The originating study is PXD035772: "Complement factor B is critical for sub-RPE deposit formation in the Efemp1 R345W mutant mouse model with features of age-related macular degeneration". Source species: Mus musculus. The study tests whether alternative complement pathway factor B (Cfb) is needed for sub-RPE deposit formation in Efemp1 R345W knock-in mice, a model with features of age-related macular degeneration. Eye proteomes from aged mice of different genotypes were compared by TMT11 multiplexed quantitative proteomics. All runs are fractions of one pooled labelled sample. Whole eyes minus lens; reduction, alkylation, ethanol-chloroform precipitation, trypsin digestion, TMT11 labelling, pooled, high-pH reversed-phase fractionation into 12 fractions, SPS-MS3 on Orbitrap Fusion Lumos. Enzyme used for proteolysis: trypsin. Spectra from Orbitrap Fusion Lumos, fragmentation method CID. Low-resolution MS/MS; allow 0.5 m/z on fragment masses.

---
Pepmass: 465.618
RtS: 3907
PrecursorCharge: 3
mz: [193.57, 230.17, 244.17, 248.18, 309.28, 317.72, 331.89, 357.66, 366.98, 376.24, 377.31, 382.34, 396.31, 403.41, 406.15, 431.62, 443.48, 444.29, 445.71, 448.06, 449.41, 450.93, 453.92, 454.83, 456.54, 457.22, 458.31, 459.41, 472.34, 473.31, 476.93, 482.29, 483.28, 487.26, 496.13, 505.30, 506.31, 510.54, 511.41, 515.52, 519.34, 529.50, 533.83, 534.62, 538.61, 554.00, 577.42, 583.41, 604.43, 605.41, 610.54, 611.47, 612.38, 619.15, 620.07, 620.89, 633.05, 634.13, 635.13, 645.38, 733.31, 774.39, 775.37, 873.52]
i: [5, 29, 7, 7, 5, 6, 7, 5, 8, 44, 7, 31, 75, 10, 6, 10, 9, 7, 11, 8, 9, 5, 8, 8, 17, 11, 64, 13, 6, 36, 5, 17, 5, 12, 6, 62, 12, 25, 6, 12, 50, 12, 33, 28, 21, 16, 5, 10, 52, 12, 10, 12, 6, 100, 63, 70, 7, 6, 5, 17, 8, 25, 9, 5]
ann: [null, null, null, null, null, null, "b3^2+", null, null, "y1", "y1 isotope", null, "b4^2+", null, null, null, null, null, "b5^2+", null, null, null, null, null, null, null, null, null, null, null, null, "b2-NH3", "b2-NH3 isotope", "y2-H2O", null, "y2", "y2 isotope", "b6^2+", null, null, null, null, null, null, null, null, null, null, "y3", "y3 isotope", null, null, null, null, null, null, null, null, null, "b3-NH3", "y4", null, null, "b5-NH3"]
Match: [TMT6plex]-RIYEVEK[TMT6plex]
ID confidence: very strong, 99%
Chemical formula: C58[13C]8H109N13[15N]2O17; Monoisotopic mass: 1393.8335 Da; Share of listed intensity explained: 30%; Bond coverage: 4 of 6; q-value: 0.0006; From protein: Large ribosomal subunit protein uL1m (Mrpl1, Q99N96); Protein positions: 100-106; Organism: Mus musculus